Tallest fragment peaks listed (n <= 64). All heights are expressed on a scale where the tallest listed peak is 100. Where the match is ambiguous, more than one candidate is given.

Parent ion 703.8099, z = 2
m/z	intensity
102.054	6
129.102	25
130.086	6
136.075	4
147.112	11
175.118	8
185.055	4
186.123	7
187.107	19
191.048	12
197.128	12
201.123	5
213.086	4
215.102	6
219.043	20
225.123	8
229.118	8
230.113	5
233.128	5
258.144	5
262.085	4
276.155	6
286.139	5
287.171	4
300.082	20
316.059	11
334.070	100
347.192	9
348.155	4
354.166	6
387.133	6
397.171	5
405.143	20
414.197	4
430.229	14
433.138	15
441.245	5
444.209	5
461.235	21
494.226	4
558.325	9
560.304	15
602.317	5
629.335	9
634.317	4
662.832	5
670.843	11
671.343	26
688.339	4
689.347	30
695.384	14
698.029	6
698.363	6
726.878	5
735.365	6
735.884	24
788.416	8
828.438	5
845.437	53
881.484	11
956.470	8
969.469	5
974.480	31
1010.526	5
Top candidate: unassigned

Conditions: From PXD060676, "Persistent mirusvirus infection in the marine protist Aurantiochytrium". Experimental condition: organism: Aurantiochytrium limacinum; strain: ATCC MYA-1381. The sample was digested using trypsin. Spectra from Orbitrap Fusion Lumos, fragmentation method HCD.